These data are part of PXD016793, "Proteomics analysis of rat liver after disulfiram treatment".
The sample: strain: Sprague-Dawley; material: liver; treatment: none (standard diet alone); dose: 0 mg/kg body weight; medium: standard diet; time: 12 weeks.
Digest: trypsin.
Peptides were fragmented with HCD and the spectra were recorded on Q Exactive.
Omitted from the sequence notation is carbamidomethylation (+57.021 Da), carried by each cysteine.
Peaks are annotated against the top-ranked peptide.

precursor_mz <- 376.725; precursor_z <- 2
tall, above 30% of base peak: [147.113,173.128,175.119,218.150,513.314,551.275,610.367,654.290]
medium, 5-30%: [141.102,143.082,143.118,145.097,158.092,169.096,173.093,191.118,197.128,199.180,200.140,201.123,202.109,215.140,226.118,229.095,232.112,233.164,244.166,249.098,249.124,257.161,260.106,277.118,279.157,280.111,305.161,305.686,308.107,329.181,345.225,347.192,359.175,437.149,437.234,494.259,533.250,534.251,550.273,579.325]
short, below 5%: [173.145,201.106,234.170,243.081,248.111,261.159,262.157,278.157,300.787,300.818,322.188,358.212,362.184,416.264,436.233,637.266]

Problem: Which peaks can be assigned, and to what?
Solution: y1 = 175.12, y3 = 416.26, y4 = 513.31, y4++ = 257.16, y5 = 610.37, y5++ = 305.69, b2 = 143.08, y1-NH3 = 158.09

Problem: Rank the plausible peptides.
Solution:
* AAPPQLR | 0.85

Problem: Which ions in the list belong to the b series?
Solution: b2.

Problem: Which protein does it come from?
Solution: Peroxisomal membrane protein 4 (Pxmp4, P59382), residues 2 to 8.